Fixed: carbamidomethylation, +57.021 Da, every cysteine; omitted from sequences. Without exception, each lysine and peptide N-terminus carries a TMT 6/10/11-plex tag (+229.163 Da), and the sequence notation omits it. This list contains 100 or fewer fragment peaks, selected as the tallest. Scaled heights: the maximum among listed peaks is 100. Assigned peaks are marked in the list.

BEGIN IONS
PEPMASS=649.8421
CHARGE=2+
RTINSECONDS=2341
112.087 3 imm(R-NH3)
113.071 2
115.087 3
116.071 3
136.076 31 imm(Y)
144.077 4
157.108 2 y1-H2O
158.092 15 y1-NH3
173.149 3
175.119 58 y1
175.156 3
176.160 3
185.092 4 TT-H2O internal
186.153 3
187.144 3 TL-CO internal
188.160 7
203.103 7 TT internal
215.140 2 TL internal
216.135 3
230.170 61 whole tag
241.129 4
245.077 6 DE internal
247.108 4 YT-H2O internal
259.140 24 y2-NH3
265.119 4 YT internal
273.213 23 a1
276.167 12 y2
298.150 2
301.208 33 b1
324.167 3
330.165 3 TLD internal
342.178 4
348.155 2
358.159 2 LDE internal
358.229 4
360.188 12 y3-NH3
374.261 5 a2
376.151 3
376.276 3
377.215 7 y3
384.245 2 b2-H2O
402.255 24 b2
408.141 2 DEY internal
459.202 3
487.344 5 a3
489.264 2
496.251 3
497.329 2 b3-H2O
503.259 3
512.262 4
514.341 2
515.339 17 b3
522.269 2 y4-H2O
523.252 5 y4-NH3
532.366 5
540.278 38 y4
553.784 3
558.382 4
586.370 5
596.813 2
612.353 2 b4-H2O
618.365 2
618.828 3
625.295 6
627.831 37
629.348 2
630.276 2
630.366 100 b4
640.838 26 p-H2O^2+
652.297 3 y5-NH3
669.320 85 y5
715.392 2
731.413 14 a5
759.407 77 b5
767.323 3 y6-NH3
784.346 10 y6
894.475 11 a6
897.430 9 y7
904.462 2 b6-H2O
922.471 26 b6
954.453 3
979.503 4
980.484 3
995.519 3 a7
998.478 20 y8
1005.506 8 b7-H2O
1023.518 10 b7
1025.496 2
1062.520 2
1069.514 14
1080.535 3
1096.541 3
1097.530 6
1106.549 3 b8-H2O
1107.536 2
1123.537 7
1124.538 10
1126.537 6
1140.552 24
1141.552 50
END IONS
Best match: ATLDEYTTR (99%)
Mods: only the fixed ones; Molecular formula: C53[13C]4H92N13[15N]O20; Monoisotopic mass: 1297.6717 Da; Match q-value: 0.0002; Measured neutral mass: 1297.670 Da; Order not fixed by the main ion series: none

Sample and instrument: The study's record names Homo sapiens and Mus musculus. Sample conditions: method: TMT isobaric labelling, high pH reversed-phase fractionation, nanoLC-MS/MS DDA; fraction: fraction 7. Cleavage enzyme: trypsin. Note that fragmentation was by HCD.